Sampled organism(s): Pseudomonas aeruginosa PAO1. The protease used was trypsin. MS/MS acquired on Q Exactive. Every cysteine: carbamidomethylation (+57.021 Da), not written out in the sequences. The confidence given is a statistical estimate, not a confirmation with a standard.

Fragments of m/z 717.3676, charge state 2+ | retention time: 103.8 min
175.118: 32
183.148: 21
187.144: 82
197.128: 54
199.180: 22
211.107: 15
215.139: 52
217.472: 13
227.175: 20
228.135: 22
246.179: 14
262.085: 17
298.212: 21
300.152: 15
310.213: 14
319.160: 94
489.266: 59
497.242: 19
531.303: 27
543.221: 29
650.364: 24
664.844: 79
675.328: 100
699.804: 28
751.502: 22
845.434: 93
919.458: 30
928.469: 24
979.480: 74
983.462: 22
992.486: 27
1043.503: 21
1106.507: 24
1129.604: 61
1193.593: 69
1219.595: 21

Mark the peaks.
y3 at 319.160, y5 at 489.266, y7 at 675.328, y9 at 845.434, y11 at 1106.507, y12 at 1219.595, b2 at 215.139, y10-CH4SO at 928.469, b2-H2O at 197.128, b3-H2O at 310.213, a2 at 187.144, int LN at 228.135, int NM[+15.9949] at 262.085, int LGE at 300.152

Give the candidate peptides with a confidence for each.
ITLNM[+15.9949]GLGEAVGDK [0.99]

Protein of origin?
Large ribosomal subunit protein uL5 (rplE, Q9HWE7), residues 34 to 47.

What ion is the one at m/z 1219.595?
The annotation at m/z 1219.595 is y12, which stands for the last 12 residues (LNMGLGEAVGDK), charge 1+.